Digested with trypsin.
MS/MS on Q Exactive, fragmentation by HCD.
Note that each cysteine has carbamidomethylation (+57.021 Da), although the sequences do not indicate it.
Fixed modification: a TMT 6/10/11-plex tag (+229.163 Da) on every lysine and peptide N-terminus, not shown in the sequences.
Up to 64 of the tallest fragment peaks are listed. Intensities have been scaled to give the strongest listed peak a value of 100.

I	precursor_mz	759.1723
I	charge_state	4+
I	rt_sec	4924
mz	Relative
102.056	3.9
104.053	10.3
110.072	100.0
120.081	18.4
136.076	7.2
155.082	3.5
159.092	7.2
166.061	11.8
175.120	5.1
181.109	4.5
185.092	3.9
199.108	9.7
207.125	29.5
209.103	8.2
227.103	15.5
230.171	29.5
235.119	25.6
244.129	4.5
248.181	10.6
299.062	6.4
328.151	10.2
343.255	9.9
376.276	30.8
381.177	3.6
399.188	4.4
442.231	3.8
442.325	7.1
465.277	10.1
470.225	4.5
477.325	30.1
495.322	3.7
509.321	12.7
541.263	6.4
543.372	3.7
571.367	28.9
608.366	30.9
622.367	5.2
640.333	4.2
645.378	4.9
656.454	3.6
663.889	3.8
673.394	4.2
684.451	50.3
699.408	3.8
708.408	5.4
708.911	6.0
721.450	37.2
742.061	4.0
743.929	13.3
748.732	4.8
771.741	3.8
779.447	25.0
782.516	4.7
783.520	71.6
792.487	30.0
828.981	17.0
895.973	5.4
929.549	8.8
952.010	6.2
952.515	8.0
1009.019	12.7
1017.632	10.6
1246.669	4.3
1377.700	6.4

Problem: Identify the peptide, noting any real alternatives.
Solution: LVELVPHPETAAAVMDTTHALMTK
Confidence: 99%

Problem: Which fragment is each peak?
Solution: 102.06 [Imm-E], 104.05 [Imm-M], 110.07 [Imm-H], 181.11 [HA-CO internal], 199.11 [PE-CO internal], 207.13 [PH-CO internal], 209.10 [HA internal], 227.10 [PE internal], 230.17 [whole tag], 235.12 [PH internal], 244.13 [TAA internal], 328.15 [PET internal], 343.26 [b1], 376.28 [y1], 399.19 [PETA internal], 442.33 [b2], 465.28 [y6 2+], 470.23 [PETAA internal], 477.33 [y2], 509.32 [b7 2+], 541.26 [PETAAA internal], 543.37 [a3], 571.37 [b3], 608.37 [y3], 622.37 [b9 2+], 656.45 [a4], 663.89 [b10-H2O 2+], 684.45 [b4], 699.41 [b11-H2O 2+], 708.41 [b11 2+], 708.91 [b11 2+ iso1], 721.45 [y4], 743.93 [b12 2+], 771.74 [b20 3+], 779.45 [b13 2+], 783.52 [b5], 792.49 [y5], 828.98 [b14 2+], 895.97 [y15 2+], 929.55 [y6], 952.01 [b16 2+], 952.52 [b16 2+ iso1], 1009.02 [y17 2+], 1017.63 [b7], 1246.67 [y9], 1377.70 [y10]